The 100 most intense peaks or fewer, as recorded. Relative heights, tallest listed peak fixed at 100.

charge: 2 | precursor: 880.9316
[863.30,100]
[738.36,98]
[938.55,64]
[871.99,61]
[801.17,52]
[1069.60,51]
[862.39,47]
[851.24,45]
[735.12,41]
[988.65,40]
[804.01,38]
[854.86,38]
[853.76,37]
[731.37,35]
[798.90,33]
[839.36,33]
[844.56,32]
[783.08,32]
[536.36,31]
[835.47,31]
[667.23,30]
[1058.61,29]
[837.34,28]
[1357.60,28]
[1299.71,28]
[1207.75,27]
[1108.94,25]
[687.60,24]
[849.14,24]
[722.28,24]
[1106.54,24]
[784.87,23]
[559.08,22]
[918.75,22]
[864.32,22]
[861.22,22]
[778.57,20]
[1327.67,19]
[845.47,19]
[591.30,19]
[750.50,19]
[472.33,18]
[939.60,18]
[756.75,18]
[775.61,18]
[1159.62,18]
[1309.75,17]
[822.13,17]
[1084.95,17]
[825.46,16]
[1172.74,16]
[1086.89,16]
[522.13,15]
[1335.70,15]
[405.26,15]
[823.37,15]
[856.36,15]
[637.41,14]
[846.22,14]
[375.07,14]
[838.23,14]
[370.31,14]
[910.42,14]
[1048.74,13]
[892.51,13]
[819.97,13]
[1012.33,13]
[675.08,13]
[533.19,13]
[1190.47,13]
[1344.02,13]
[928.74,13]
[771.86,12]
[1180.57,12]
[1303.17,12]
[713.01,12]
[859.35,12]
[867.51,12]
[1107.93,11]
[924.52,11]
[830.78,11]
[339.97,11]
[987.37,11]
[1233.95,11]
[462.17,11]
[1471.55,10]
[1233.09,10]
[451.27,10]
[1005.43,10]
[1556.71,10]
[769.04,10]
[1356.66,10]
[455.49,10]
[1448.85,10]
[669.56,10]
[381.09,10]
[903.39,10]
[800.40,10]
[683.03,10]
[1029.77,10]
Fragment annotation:
536.36: y4
637.41: y5 +T
738.36: y6 +T
938.55: y8 +SL
1069.60: y9 +M
1299.71: y11 +TE
1356.66: y12 +G
405.26: b4
462.17: b5 +G
910.42: b9
892.51: b9-H2O
1005.43: b10-H2O
1106.54: b11-H2O
871.99: precursor-H2O²⁺
939.60: y8 M+1
Peptide: GSFIGTEMSLTTTLM(+15.99)R (prob. 99%)
Calculated monoisotopic mass: 1759.8485 Da; Intensity explained: 21%; Cleavages seen: 8 of 15; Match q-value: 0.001; Protein match: DUF3598 domain-containing protein (KP509_28G025800, A0A8T2RCP2); Neutral mass: 1759.849 Da; Order taken from the database: G1-I4, T6-E7, T13-R16

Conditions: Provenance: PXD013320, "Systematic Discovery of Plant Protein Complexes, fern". Organism of origin: Ceratopteris richardii. Conditions of this sample: run type: fraction series; material: frond extract; extract: native extract, size exclusion chromatography. enzyme=trypsin. Acquisition was done on Orbitrap Fusion. Low-resolution MS/MS; allow 0.5 m/z on fragment masses.